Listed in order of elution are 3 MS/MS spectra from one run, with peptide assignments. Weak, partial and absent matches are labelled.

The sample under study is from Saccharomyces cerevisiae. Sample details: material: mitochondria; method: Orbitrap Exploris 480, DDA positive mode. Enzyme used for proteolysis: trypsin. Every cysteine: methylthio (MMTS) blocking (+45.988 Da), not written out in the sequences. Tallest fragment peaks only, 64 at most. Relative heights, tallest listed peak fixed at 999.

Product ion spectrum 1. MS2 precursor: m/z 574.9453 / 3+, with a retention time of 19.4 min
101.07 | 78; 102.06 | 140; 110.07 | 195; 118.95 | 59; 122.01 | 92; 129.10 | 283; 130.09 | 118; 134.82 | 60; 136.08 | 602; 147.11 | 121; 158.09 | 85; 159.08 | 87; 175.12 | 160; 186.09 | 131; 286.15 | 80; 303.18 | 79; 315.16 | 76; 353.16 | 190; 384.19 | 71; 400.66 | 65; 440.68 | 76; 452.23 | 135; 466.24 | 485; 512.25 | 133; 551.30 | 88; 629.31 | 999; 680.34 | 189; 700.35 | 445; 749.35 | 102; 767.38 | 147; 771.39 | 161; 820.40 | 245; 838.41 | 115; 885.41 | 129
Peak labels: none made
Proposed sequence: no peptide assigned

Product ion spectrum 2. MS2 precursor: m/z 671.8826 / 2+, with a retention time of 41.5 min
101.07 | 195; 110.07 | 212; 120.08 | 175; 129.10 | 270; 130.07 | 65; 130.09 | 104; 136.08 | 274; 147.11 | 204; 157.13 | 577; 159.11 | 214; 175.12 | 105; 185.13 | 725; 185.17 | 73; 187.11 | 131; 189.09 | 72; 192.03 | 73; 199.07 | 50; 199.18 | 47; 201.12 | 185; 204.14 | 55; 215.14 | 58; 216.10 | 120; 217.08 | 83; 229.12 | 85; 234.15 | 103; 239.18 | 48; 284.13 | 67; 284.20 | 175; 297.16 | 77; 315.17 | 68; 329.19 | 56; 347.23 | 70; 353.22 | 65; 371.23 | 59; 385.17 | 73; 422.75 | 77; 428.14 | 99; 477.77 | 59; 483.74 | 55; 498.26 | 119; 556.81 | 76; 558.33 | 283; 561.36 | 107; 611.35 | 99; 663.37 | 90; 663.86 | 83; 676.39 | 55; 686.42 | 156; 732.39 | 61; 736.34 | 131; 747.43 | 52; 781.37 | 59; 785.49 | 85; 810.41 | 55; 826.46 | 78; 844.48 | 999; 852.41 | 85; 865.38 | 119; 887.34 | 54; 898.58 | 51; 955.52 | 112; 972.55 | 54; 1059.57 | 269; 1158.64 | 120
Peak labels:
147.11 → y1 +K
234.15 → y2 +S
347.23 → y3 +L
185.13 → b2 +AI
284.20 → b3 +V
129.10 → y1-H2O
130.09 → y1-NH3
157.13 → a2
353.22 → internal KEL-H2O
371.23 → internal KEL
Proposed sequence: AIVDSRPKELSK (0.50)

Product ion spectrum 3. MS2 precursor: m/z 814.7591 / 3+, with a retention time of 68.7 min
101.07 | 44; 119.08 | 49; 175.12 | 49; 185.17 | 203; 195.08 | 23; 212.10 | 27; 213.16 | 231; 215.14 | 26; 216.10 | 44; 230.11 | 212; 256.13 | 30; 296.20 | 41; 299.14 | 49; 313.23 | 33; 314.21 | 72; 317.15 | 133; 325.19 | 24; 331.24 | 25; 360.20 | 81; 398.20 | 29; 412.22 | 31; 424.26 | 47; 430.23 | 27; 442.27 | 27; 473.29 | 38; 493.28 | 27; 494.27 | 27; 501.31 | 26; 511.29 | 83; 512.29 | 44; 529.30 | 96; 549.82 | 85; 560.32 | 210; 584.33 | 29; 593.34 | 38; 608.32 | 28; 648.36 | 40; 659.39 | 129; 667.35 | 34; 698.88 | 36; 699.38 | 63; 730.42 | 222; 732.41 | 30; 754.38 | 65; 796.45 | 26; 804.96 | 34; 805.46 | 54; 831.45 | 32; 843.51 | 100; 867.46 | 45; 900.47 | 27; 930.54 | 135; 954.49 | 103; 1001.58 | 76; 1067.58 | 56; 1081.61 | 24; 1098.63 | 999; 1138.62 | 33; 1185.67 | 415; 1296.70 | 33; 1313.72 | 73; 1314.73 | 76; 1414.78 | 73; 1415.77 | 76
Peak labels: none made
Proposed sequence: no peptide assigned